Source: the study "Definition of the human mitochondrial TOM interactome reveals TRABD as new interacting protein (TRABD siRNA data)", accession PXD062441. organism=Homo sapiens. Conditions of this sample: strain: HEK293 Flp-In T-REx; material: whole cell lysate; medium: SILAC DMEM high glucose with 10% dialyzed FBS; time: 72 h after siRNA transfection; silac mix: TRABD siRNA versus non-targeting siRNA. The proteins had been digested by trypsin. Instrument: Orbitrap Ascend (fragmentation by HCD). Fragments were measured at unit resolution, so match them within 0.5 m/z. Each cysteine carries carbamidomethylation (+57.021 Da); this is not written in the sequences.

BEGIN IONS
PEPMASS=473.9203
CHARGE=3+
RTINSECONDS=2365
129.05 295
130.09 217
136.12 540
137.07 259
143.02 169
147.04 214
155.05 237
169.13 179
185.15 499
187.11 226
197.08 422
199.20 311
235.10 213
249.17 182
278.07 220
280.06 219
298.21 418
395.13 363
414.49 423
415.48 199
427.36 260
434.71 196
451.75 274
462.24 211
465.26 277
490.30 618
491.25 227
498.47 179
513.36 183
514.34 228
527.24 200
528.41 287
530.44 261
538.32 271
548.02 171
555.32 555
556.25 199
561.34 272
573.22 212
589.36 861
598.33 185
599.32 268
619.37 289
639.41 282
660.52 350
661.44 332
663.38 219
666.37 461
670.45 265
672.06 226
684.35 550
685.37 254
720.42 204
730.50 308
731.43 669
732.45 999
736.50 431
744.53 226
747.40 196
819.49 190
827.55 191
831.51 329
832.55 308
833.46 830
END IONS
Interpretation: R(+10.01)PPEVFEQEIR(+10.01)
Estimated confidence: 0.99
Chemical formula: C50[13C]12H98N10[15N]8O19
Calculated monoisotopic mass: 1418.7421 Da
Matched intensity: 28%
Cleavages seen: 8 of 10
Precursor neutral mass: 1418.739 Da
Order not fixed by the main ion series: R1-P3
Assigned peaks: b5 589.36, b4 490.30, y4 555.32, y5 684.35, y1 185.15, b6 736.50, y2 298.21, y6 831.51, y4-NH3 538.32, y8^2 530.44, y3 427.36, y5 M+1 685.37, b4 M+1 491.25, y4 M+1 556.25